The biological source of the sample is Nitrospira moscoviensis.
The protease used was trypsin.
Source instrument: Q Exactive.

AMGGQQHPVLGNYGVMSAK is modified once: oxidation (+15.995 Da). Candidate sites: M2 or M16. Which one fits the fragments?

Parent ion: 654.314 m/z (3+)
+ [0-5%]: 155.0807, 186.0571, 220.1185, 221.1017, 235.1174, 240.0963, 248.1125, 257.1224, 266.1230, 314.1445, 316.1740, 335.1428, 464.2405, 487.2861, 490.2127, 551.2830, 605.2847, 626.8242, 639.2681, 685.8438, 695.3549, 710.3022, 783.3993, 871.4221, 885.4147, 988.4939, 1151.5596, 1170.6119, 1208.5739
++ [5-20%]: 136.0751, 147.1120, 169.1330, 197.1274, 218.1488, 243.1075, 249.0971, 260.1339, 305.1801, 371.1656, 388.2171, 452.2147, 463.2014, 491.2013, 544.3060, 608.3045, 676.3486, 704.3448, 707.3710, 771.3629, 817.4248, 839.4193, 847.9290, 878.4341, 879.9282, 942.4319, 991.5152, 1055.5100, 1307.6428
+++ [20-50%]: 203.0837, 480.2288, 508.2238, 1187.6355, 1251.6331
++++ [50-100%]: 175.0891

Localized to M16: AMGGQQHPVLGNYGVM[+15.9949]SAK. Agreement with b2 at 203.0837, y6 at 608.3045 and y12 at 1251.6331 is found for M16 but not for M2.

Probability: 99%
Fragment ions: 136.0751 Imm-Y, 147.1120 y1, 169.1330 internal PV-CO, 175.0891 a2, 197.1274 internal PV, 203.0837 b2, 218.1488 y2, 235.1174 internal HP, 243.1075 internal GGQ, 257.1224 internal QQ, 266.1230 internal QH, 305.1801 y3, 314.1445 internal GQQ, 371.1656 internal GGQQ, 388.2171 y4-CH4SO, 452.2147 y4, 463.2014 y9-NH3++, 487.2861 y5-CH4SO, 544.3060 y6-CH4SO, 551.2830 y5, 608.3045 y6, 685.8438 y13-H2O++, 707.3710 y7-CH4SO, 710.3022 b7, 771.3629 y7, 847.9290 y17-CH4SO++, 871.4221 y17-NH3++, 878.4341 y9-CH4SO, 879.9282 y17++, 885.4147 y8, 942.4319 y9, 991.5152 y10-CH4SO, 1055.5100 y10, 1187.6355 y12-CH4SO, 1251.6331 y12